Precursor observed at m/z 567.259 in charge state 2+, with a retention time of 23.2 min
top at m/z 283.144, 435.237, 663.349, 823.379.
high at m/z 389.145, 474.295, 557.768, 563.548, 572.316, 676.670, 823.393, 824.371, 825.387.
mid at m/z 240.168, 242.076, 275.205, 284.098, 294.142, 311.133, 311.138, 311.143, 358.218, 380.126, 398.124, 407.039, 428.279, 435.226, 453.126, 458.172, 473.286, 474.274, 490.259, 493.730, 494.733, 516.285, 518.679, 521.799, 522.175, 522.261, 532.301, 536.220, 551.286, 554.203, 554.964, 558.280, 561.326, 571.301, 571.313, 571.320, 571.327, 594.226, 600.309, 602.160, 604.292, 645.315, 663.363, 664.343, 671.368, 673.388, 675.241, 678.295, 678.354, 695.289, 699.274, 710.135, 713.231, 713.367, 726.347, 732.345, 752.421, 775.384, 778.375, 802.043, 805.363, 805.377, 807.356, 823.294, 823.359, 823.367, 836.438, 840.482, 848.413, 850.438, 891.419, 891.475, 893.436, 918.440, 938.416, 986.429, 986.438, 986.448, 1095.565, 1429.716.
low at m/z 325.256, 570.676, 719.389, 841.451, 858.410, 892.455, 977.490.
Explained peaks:
275.205 y(2) +KK
435.237 y(3) +C(+57.02)
663.349 y(5) +DI
823.379 y(6) +C(+57.02)
986.448 y(7) +Y
493.730 y(7)(2+)
311.138 b(2) +FY
699.274 b(5) +C(+57.02)DI
805.363 y(6)-18
283.144 a(2)
389.145 internal C(+57.02)DI
Rank 1: FYC(+57.02)DIC(+57.02)KK
P(correct): 95%
PTMs: carbamidomethylation on C3 and carbamidomethylation on C6 | Intensity explained: 24% | Bonds covered: 5 of 7 | Protein: Uncharacterized protein (NEF87_003476, A0ABY6HX84) | Protein positions: 8-15 | Neutral mass: 1132.503 Da | Stretches of unproven order: D4-I5

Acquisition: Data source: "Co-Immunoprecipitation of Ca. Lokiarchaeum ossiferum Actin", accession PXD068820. The material is from Candidatus Lokiarchaeum ossiferum. Recorded for this sample: material: formaldehyde-crosslinked cell lysate; treatment: IgG beads (control); extract: immunoprecipitation, on-bead digest. Digestion enzyme: trypsin. Data were collected on timsTOF HT.